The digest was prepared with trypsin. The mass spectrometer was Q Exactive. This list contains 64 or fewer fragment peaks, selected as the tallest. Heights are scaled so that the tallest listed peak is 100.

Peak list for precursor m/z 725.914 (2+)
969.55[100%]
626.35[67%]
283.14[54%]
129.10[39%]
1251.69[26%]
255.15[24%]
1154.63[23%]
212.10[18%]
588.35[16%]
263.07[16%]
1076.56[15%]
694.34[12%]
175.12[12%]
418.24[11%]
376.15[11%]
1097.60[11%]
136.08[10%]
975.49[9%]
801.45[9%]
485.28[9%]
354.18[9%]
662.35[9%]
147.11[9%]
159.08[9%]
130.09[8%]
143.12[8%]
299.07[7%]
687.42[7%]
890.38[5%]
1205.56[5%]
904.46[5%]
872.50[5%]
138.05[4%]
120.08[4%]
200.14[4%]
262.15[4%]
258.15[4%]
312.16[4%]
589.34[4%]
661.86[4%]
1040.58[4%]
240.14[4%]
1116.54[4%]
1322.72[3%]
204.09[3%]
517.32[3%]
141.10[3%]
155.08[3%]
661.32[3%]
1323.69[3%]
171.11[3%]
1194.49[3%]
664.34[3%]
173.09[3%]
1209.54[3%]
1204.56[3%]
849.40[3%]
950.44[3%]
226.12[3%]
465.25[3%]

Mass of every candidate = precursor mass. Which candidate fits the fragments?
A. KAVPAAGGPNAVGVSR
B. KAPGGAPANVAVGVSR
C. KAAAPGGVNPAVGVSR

Select B (KAPGGAPANVAVGVSR).

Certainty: 0.99
Peak identities: 969.55: y10, 626.35: y14++, 283.14: internal PAN, 1251.69: y14, 1154.63: y13, 212.10: internal PGG, 588.35: y6, 175.12: y1, 418.24: y4, 1097.60: y12, 801.45: y8, 485.28: y10++, 354.18: internal APAN, 143.12: internal VA-CO, 687.42: y7, 872.50: y9, 200.14: b2, 262.15: y2, 661.86: y15++, 1040.58: y11, 240.14: internal APA, 1322.72: y15, 517.32: y5, 155.08: internal PG, 171.11: internal VA, 226.12: internal APG, 465.25: b6-NH3